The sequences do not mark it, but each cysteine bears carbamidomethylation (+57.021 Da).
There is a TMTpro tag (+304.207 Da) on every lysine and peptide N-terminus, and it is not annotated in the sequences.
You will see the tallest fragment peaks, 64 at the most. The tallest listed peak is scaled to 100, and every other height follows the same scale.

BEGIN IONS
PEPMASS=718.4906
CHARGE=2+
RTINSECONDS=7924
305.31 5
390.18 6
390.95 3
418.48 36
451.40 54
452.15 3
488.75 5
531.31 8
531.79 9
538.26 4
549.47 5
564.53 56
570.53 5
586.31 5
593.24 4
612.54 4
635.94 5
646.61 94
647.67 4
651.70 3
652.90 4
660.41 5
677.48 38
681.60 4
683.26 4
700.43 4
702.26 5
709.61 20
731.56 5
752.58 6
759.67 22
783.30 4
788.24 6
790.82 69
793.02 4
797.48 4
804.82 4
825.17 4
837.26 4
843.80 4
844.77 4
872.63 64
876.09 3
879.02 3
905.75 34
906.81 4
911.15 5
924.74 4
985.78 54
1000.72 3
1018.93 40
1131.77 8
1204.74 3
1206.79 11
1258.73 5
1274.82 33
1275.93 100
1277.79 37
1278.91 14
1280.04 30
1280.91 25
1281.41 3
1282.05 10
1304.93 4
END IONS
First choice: ILDILLK (probable, 85%); alternatively LIDLLIK (unlikely, 10%)
Error: -0.3 ppm
Matched intensity: 58%
Bond coverage: 6 of 6
Precursor neutral mass: 1434.967 Da
Order taken from the database: none
Fragment annotation, assuming the first: 418.48 [b1] | 451.40 [y1] | 531.79 [b2] | 564.53 [y2] | 646.61 [b3] | 647.67 [b3 iso1] | 677.48 [y3] | 709.61 [p-H2O^2+] | 759.67 [b4] | 790.82 [y4] | 872.63 [b5] | 905.75 [y5] | 906.81 [y5 iso1] | 985.78 [b6] | 1000.72 [y6-H2O] | 1018.93 [y6]

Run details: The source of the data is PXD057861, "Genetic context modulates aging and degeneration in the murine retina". Biological source: Mus musculus. Proteins were subjected to digestion with trypsin. Precursors were fragmented using CID; instrument: Orbitrap Eclipse. Fragment masses are of low resolution, good to about 0.5 m/z.